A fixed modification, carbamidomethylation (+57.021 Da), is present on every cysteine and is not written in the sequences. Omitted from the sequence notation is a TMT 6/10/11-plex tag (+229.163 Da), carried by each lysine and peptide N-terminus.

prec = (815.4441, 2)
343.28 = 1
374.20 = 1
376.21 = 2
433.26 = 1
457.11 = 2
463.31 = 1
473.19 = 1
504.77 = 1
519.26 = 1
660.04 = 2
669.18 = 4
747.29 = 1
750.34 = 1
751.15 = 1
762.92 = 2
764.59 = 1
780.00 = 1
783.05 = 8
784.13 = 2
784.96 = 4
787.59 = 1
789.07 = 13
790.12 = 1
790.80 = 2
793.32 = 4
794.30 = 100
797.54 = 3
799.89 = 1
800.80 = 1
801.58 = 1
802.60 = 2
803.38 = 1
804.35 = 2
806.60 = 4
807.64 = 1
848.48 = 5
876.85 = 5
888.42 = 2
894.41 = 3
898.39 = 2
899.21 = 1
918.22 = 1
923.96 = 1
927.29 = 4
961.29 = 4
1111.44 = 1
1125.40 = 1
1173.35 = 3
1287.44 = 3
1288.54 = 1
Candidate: INPDLTVENVMR
Match probability: 0.90
Modifications: only the fixed ones; Monoisotopic mass: 1628.8759 Da; Precursor error: -1.4 ppm; Intensity explained: 7%; Backbone bonds with an ion: 3 of 11; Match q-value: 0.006; From protein: Storkhead-box protein 2 (Stox2, Q499E5); Protein positions: 318-329; Measured neutral mass: 1628.874 Da
Assigned peaks: [(961.29, "y8"), (1173.35, "y10"), (1287.44, "y11"), (669.18, "b4"), (1288.54, "y11 13C")]

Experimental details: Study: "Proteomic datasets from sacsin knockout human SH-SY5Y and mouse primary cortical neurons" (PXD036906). Taxonomy: Mus musculus. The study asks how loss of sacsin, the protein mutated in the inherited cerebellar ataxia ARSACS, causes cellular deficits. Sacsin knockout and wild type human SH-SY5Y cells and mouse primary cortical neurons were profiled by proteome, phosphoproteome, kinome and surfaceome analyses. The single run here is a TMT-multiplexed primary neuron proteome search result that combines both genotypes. The peptides result from digestion with trypsin. Fragmentation: CID. Fragments were measured at unit resolution, so match them within 0.5 m/z.